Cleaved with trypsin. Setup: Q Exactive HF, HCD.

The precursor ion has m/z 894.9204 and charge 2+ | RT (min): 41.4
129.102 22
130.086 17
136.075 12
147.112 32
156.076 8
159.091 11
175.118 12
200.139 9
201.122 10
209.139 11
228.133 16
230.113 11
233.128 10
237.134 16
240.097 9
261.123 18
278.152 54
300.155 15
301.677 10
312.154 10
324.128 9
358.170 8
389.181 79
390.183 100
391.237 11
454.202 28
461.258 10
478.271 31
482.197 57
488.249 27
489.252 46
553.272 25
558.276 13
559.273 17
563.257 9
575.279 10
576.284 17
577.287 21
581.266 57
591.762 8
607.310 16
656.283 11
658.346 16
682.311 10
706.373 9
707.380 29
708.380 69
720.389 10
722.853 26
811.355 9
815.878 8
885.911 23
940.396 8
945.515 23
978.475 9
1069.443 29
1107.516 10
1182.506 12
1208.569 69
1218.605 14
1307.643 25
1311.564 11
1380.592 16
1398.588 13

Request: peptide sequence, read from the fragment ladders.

Charge 2+ and m/z 894.9204 put the neutral mass of the precursor at 1787.826 Da.

y series | from C-terminus | start H2O + H+ (19.018):
y1 147.112: +128.094 = K
y2 278.152: +131.040 = M
y3 391.237: +113.085 = L/I
y4 478.271: +87.034 = S
y5 607.310: +129.039 = E
y6 720.389: +113.079 = L/I
y8 978.475: +258.086 = possibly E + E
y9 1107.516: +129.041 = E
y10 1208.569: +101.053 = T
y11 1307.643: +99.074 = V
What is left from the last y ion to MH+: 481.19 = residues left unassigned

The b ions, taken from the N-terminus, build up from a proton (1.007):
b(n) 482.197: +481.190 = residues left unassigned
b(n) 581.266: +99.069 = V
b(n) 682.311: +101.045 = T
b(n) 811.355: +129.044 = E
b(n) 940.396: +129.041 = E
b(n) 1069.443: +129.047 = E
b(n) 1311.564: +242.121 = a gap consistent with E + L/I, or K + N, or N + Q
b(n) 1398.588: +87.024 = S
Gap from the last b ion to MH+ - H2O: 372.23 = residues left unassigned

Combined: (481.190 Da)VTEEELESLMK. These steps give only the mass of each gap. L is written for L/I.

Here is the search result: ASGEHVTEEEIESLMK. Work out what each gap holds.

The gap of 481.190 is ASGEH, calculated 481.192.
Peptide mass: 1787.825 Da (calculated).

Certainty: 0.99
Peaks accounted for: 129.102 [y1-H2O+] | 130.086 [y1-NH3+] | 147.112 [y1+] | 201.122 [int VT] | 209.139 [int HV-CO] | 237.134 [int HV] | 261.123 [y2-NH3+] | 278.152 [y2+] | 324.128 [int GEH] | 391.237 [y3+] | 454.202 [a5+] | 478.271 [y4+] | 482.197 [b5+] | 553.272 [a6+] | 563.257 [b6-H2O+] | 581.266 [b6+] | 591.762 [b11++] | 607.310 [y5+] | 656.283 [b12++] | 682.311 [b7+] | 720.389 [y6+] | 722.853 [y12++] | 811.355 [b8+] | 815.878 [y14++] | 885.911 [p-H2O++] | 940.396 [b9+] | 978.475 [y8+] | 1069.443 [b10+] | 1107.516 [y9+] | 1182.506 [b11+] | 1208.569 [y10+] | 1307.643 [y11+] | 1311.564 [b12+] | 1380.592 [b13-H2O+] | 1398.588 [b13+]